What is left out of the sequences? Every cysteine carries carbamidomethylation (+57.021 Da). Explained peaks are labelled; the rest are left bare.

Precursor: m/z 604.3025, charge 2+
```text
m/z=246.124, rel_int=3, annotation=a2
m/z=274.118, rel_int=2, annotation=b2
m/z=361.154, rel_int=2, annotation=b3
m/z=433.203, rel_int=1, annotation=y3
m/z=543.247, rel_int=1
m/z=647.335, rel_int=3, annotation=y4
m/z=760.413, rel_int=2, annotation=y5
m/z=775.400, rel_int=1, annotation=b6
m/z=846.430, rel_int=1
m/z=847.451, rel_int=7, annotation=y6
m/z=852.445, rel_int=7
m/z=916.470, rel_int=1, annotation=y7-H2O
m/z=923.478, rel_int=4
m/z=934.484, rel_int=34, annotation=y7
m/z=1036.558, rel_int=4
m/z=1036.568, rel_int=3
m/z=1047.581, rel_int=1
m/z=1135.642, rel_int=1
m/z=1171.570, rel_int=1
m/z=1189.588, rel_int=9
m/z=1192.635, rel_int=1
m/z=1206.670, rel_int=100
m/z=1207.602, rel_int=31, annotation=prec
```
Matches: {"CLSSLK(hib)EER": "90%"}
Mods: hydroxyisobutyrylation on K6 | Formula: C49H86N14O19S | Monoisotopic mass: 1206.5914 Da | Precursor error: -0.8 ppm | Cleavages seen: 5 of 8 | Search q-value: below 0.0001 | Organism: Mus musculus | Residues whose order the peaks leave open: C1-L2, E7-R9

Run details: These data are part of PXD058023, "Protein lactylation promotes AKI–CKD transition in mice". Sample species: Mus musculus. The sample: material: kidney. Digest: trypsin. Run on timsTOF Pro. Multiply charged fragments may be listed at their singly charged m/z, since the data were charge-deconvoluted.